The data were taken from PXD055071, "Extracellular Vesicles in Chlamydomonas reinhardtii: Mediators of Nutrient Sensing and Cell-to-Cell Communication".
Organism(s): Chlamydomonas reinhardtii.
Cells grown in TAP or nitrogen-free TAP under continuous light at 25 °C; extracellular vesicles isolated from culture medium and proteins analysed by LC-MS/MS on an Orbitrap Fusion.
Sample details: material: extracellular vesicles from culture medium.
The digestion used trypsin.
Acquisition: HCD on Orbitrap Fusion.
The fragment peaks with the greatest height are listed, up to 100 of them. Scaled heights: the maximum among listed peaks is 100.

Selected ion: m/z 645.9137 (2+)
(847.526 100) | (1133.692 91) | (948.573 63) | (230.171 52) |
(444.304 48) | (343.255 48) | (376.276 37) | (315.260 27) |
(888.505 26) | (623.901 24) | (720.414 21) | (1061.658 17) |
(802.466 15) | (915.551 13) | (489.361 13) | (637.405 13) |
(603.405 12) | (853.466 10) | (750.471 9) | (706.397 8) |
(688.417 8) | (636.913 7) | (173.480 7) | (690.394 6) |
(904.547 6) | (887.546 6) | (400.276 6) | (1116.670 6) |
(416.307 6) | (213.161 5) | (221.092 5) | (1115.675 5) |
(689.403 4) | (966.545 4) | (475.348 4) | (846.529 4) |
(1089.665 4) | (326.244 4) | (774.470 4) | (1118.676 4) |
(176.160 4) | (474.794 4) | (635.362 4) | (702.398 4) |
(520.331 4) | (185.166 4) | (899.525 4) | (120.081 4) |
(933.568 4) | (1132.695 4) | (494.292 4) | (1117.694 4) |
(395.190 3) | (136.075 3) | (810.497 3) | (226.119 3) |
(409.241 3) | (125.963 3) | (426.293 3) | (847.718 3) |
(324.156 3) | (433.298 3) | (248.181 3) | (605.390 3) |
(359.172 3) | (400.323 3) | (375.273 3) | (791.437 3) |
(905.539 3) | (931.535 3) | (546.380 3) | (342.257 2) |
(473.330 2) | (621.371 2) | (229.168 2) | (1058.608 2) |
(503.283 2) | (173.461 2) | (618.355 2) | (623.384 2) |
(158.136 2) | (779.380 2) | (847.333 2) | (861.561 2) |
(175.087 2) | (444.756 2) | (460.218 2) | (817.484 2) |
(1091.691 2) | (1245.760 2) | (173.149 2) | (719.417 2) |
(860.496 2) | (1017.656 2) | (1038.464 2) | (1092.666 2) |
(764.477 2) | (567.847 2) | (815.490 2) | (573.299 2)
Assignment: (+229.16)-ITPFNIK(+229.16) [99%]
Elemental formula: C56[13C]8H105N11[15N]2O14
Theoretical neutral mass: 1289.8113 Da
Mass error: +1.2 ppm
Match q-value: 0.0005
Source protein: DNA-directed RNA polymerase subunit beta C-terminal section (rpoB2, Q8HTL7)
Residues: 232-238
Species: Chlamydomonas reinhardtii
Observed mass: 1289.813 Da
Stretches of unproven order: none
Peak assignments: imm F (120.081), intact tag (230.171), a1 (315.260), b1 (343.255), int. PFN (359.172), y1 (376.276), a2 (416.307), b2-H2O (426.293), b2 (444.304), int. TPFN (460.218), y6(2+) (474.794), y2 (489.361), y3 (603.405), precursor-H2O(2+) (636.913), precursor-NH3(2+) (637.405), y4 (750.471), a5 (774.470), b5 (802.466), y5 (847.526), b6 (915.551), y6 (948.573)